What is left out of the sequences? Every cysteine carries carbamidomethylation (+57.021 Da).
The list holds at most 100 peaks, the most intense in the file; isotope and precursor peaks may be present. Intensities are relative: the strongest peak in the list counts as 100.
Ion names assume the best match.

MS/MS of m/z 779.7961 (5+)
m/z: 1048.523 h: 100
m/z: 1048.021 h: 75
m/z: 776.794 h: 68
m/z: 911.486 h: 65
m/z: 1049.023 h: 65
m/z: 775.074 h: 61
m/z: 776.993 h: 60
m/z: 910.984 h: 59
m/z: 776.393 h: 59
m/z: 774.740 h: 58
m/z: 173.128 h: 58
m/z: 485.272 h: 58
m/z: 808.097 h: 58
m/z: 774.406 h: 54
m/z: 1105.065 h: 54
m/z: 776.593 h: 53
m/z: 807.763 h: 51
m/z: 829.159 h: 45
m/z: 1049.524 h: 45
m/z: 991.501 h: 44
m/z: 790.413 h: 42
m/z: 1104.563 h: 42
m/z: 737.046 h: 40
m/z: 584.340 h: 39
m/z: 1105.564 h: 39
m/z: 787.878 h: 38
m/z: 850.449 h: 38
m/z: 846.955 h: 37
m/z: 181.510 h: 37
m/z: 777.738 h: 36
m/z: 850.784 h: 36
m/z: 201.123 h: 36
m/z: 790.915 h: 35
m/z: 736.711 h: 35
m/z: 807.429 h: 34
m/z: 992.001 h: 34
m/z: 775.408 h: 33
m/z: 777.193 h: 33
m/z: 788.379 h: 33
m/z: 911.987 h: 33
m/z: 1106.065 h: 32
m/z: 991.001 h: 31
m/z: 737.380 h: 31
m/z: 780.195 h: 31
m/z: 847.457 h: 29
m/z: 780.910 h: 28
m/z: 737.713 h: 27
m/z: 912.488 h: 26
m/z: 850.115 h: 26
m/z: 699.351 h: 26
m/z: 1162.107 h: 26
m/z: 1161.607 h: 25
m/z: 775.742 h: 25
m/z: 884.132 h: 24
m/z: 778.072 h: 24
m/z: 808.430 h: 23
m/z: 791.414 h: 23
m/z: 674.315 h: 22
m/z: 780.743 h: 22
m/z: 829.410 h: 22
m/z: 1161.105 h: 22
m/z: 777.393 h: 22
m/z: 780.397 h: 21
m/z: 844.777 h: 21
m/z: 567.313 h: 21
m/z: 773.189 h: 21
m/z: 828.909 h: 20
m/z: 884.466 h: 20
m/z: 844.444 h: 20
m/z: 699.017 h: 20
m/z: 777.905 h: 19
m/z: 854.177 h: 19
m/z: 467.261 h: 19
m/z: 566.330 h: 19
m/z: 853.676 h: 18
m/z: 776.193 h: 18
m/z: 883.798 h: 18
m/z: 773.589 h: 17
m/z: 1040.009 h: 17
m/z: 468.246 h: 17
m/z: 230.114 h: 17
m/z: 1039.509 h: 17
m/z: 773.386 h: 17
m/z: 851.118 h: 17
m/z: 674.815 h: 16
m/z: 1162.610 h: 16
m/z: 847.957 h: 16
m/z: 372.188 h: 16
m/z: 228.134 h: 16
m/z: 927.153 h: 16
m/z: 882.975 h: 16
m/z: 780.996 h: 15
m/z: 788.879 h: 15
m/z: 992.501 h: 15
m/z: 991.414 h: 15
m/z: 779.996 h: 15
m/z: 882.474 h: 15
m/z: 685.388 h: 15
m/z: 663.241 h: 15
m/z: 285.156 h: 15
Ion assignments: 1048.52: y18²⁺ M+1, 1048.02: y18²⁺, 776.79: prec-NH3⁵⁺ M+2, 911.49: y16²⁺ M+1, 1049.02: y18²⁺ M+2, 775.07: y20³⁺ M+2, 776.99: prec-NH3⁵⁺ M+3, 910.98: y16²⁺, 776.39: prec-NH3⁵⁺, 774.74: y20³⁺ M+1, 173.13: a2, 485.27: b5, 808.10: y21³⁺ M+2, 774.41: y20³⁺, 1105.07: y19²⁺ M+1, 776.59: prec-NH3⁵⁺ M+1, 807.76: y21³⁺ M+1, 1049.52: y18²⁺ M+3, 991.50: y17²⁺ M+1, 790.41: y13²⁺, 1104.56: y19²⁺, 737.05: y19³⁺ M+1, 584.34: b6, 1105.56: y19²⁺ M+2, 850.45: y22³⁺ M+1, 846.96: y14²⁺, 850.78: y22³⁺ M+2, 201.12: b2, 790.92: y13²⁺ M+1, 736.71: y19³⁺, 807.43: y21³⁺, 992.00: y17²⁺ M+2, 775.41: y20³⁺ M+3, 911.99: y16²⁺ M+2, 1106.07: y19²⁺ M+3, 991.00: y17²⁺, 737.38: y19³⁺ M+2, 847.46: y14²⁺ M+1, 737.71: y19³⁺ M+3, 912.49: y16²⁺ M+3, 850.12: y22³⁺, 699.35: y18³⁺ M+1, 1162.11: y20²⁺ M+2, 1161.61: y20²⁺ M+1, 884.13: y23³⁺ M+1, 808.43: y21³⁺ M+3, 791.41: y13²⁺ M+2, 1161.11: y20²⁺, 567.31: b6-NH3, 884.47: y23³⁺ M+2, 699.02: y18³⁺, 467.26: b5-H2O, 566.33: b6-H2O, 776.19: prec-H2O⁵⁺, 883.80: y23³⁺, 1040.01: y18-NH3²⁺ M+1, 468.25: b5-NH3, 230.11: int(QT), 1039.51: y18-NH3²⁺, 851.12: y22³⁺ M+3, 1162.61: y20²⁺ M+3, 847.96: y14²⁺ M+2, 372.19: b4, 228.13: int(NI), 882.98: y15²⁺ M+1, 992.50: y17²⁺ M+3, 882.47: y15²⁺, 685.39: b7, 285.16: int(GNI)
Top candidate: TVGNIVTGNDM(ox)QTQVIINCGALACLHNLLMTNHKK, probability 99%
Modified residues: oxidation on M11
Monoisotopic mass: 3893.9373 Da
Explained intensity: 77%
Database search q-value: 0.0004
Order not shown by the fragments: T1-V2, G3-N4, G8-Q12, A23-K35

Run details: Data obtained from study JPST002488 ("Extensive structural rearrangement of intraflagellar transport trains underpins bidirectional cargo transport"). Species: Chlamydomonas reinhardtii. Digestion enzyme: trypsin. Spectrometer: Orbitrap Eclipse.